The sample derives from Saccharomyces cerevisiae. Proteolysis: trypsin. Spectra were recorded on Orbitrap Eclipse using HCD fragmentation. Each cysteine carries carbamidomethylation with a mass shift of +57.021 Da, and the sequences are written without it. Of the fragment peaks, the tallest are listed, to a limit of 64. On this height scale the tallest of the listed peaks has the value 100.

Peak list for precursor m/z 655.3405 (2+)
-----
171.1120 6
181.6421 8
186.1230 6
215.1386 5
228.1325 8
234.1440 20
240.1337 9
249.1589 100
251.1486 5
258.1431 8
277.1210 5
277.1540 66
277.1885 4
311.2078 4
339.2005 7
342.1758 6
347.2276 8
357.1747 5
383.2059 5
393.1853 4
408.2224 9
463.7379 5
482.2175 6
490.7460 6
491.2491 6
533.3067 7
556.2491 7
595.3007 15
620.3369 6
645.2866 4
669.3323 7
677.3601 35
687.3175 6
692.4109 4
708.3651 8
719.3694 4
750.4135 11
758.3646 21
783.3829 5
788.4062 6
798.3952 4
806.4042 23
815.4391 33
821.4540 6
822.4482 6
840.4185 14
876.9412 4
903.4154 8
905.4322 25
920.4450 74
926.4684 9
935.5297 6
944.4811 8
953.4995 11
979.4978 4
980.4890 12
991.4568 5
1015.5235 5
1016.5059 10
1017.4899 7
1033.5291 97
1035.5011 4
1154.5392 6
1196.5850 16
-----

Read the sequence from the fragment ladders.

With a charge of 2+, the precursor at m/z 655.3405 amounts to 1308.666 Da as a neutral molecule.

The y series is read from the C-terminus and starts from water plus a proton (19.018):
y2 234.1440: +215.1262 = a gap, perhaps K + S
y3 347.2276: +113.0836 = L/I
y4 533.3067: +186.0791 = W
y5 620.3369: +87.0302 = S
y6 677.3601: +57.0232 = G
y7 806.4042: +129.0441 = E
y8 920.4450: +114.0408 = N
y9 1033.5291: +113.0841 = L/I
y10 1196.5850: +163.0559 = Y
Step from the final y ion to the whole peptide (MH+): 113.09 = L/I

The steps fix LYLNEGSWL{215.1262}, where a mass stands for residues that they leave open. Leu and Ile weigh the same, so both are written L.

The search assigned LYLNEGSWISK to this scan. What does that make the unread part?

SK weighs 215.127, for the gap of 215.1262.
Whole peptide: calculated 1308.671 Da, measured 1308.666.

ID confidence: very strong, 99%
Explained peaks: 228.1325 -> int LN, 234.1440 -> y2, 249.1589 -> a2, 277.1540 -> b2, 347.2276 -> y3, 357.1747 -> int LNE, 533.3067 -> y4, 620.3369 -> y5, 677.3601 -> y6, 806.4042 -> y7, 903.4154 -> y8-NH3, 920.4450 -> y8, 1015.5235 -> y9-H2O, 1016.5059 -> y9-NH3, 1033.5291 -> y9, 1196.5850 -> y10